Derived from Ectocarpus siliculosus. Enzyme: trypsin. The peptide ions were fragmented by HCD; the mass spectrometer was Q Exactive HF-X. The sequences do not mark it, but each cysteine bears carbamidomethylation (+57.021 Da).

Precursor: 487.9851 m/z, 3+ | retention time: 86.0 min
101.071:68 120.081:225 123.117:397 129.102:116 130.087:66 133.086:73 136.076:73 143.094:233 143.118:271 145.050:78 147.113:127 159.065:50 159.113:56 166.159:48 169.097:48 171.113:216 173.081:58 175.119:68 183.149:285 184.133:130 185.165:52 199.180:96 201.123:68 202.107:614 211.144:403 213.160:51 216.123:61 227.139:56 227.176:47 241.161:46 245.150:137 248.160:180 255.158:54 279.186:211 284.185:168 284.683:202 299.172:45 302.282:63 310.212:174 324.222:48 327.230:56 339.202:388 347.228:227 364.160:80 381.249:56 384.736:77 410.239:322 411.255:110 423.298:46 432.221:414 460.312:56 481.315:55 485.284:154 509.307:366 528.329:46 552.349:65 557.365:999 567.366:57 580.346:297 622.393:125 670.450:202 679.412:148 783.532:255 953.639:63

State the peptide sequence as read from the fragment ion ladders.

Taking the precursor at m/z 487.9851 with its charge of 3+, we get a neutral mass of 1460.933 Da.

Reading from the C-terminal end, the y series starts at water plus a proton (19.018):
y1 147.113: +128.095 = K
y2 248.160: +101.047 = T
y3 347.228: +99.068 = V
y4 460.312: +113.084 = L/I
y5 557.365: +97.053 = P
y6 670.450: +113.085 = L/I
y7 783.532: +113.082 = L/I
y9 953.639: +170.107 = possibly A + V, or G + L/I
Final y -> MH+: 508.30 = a gap (residues unknown)

b series (read from the N-terminus; start 1.007, a proton):
b2 171.113: +170.106 = possibly A + V, or G + L/I
b4 381.249: +210.136 = possibly L/I + P
b5 509.307: +128.058 = Q
b6 580.346: +71.039 = A
b7 679.412: +99.066 = V

Reading, N- to C-terminus: [gap 170.106][gap 210.136]QAVLLPLVTK (unresolved stretches are given as masses). L = Leu or Ile.

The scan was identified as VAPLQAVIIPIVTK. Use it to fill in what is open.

Gap 170.106 -> VA (170.106)
Gap 210.136 -> PL (210.137)
Total: 1460.933 Da calculated, 1460.933 Da from the precursor.

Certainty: 0.99
What each peak is:
| m/z | ion |
|---|---|
| 101.071 | imm. Q |
| 129.102 | y1-H2O |
| 130.087 | y1-NH3 |
| 143.118 | a2 |
| 147.113 | y1 |
| 171.113 | b2 |
| 248.160 | y2 |
| 279.186 | y5²⁺ |
| 299.172 | int. QAV |
| 310.212 | int. PIV |
| 339.202 | int. PLQ |
| 347.228 | y3 |
| 381.249 | b4 |
| 410.239 | int. APLQ |
| 423.298 | int. VIIP |
| 460.312 | y4 |
| 481.315 | a5 |
| 509.307 | b5 |
| 552.349 | a6 |
| 557.365 | y5 |
| 580.346 | b6 |
| 622.393 | int. PLQAVI |
| 670.450 | y6 |
| 679.412 | b7 |
| 783.532 | y7 |
| 953.639 | y9 |